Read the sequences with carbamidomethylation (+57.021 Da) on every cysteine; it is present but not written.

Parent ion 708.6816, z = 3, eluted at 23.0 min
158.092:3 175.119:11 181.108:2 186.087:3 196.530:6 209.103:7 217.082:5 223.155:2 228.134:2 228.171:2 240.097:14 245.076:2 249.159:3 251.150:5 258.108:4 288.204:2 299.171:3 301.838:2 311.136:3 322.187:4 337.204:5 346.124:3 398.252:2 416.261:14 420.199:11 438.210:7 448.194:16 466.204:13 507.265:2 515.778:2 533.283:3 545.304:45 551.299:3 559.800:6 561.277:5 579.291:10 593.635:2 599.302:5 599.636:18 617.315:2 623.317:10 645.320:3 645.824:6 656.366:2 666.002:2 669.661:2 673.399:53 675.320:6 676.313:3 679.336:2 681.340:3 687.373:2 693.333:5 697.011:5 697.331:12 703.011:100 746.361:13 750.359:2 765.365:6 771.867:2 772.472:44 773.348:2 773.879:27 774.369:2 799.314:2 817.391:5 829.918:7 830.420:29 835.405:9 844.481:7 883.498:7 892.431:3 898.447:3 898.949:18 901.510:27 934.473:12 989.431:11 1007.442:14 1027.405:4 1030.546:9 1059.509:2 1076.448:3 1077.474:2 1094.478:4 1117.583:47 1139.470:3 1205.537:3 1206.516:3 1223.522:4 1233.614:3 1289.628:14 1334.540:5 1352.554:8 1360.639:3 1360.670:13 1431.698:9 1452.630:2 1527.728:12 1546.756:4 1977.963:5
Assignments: y1 175.119, y2 288.204, y3 416.261, y4 545.304, y5 673.399, y5^2 337.204, y6 772.472, y7 901.510, y8 1030.546, y8^2 515.778, y9 1117.583, y11 1289.628, y11^2 645.320, y12 1360.670, y13 1431.698, y15^2 829.918, y16^2 898.447, y16^3 599.302, b2 258.108, b4 466.204, b5 579.291, b6 693.333, b8 835.405, b9 892.431, b10 1007.442, b11 1094.478, b12 1223.522, b13 1352.554, y1-NH3 158.092, y3-H2O 398.252, y5-NH3 656.366, y7-H2O 883.498, y8-NH3^2 507.265, y14-H2O 1527.728, y18-NH3 1977.963, b2-H2O 240.097, b3-H2O 311.136, b4-H2O 448.194, b5-H2O 561.277, b6-H2O 675.320, b6-NH3 676.313, b7-H2O 746.361, b8-H2O 817.391, b9-NH3^2 438.210, b10-H2O 989.431, b11-NH3 1077.474, b12-NH3 1206.516, b13-H2O 1334.540, p-NH3^3 703.011, internal AH-CO 181.108, internal NA 186.087, internal AH 209.103, internal SE 217.082, internal HL-CO 223.155, internal LN 228.134, internal VK 228.171, internal HL 251.150, internal LNA 299.171, internal AHL 322.187, internal SEE 346.124
Putative peptide: EQAHLNAAGDSEEVKEQLR, 99%
Elemental formula: C87H142N28O34; Calculated mass: 2123.0243 Da; Explained intensity: 73%; Backbone bonds with an ion: 17 of 18; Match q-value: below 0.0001; Order not shown by the fragments: E1-Q2

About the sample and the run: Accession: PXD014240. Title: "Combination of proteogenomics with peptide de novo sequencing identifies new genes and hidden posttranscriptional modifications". Organism(s): Sordaria macrospora. Sample details: strain: R19027 (wild type); genotype: wild type; genome: PRJNA391581; material: mycelium; time: 7 days; medium: BMM liquid medium; method: trypsin digestion, pH 8. Protease used: trypsin.